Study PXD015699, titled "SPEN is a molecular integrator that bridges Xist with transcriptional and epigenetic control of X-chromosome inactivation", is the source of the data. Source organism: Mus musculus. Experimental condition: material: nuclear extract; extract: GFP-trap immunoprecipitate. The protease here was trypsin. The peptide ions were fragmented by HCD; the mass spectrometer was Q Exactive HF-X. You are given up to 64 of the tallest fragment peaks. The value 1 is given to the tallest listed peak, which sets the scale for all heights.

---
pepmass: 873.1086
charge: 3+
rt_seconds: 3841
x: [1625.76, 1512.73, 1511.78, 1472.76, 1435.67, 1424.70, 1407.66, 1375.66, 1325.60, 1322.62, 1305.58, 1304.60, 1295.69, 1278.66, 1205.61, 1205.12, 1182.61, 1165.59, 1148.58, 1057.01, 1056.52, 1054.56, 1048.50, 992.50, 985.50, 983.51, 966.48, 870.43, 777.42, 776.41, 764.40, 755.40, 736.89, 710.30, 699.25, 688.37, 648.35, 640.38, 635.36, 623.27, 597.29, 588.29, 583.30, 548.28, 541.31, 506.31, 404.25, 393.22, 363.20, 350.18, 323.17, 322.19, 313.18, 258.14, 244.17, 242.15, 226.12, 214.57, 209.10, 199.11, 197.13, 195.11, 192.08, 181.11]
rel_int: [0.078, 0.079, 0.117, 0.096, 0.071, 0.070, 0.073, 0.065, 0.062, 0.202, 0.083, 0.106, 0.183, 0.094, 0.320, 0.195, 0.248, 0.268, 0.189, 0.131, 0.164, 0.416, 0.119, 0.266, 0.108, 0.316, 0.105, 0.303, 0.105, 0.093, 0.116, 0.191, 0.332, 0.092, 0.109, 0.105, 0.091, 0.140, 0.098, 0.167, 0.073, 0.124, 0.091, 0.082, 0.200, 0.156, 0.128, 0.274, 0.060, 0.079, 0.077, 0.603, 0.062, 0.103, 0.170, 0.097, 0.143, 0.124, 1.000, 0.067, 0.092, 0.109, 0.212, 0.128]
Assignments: 404.25: y3, 541.31: y4, 640.38: y5, 755.40: y6, 870.43: y7, 983.51: y8, 1054.56: y9, 1182.61: y10, 1295.69: y11, 648.35: y11²⁺, 1511.78: y13, 1056.52: y18²⁺, 1148.58: y20²⁺, 1205.12: y21²⁺, 209.10: b2, 322.19: b3, 393.22: b4, 506.31: b5, 635.36: b6, 764.40: b7, 992.50: b9, 597.29: b11²⁺, 1322.62: b12, 258.14: y2-H2O, 966.48: y8-NH3, 1165.59: y10-NH3, 583.30: y10-NH3²⁺, 1278.66: y11-NH3, 588.29: b11-H2O²⁺, 1304.60: b12-H2O, 1305.58: b12-NH3, 181.11: a2, 242.15: internal IQ, 1205.61: y21²⁺ M+1
Peptide call: AHLALEEDLNSEIQALDDVHKEK [99%]
PTMs: none
Formula: C112H181N31O41
Backbone bonds with an ion: 18 of 22
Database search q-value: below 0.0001
Taxon: Mus musculus
Precursor neutral mass: 2616.304 Da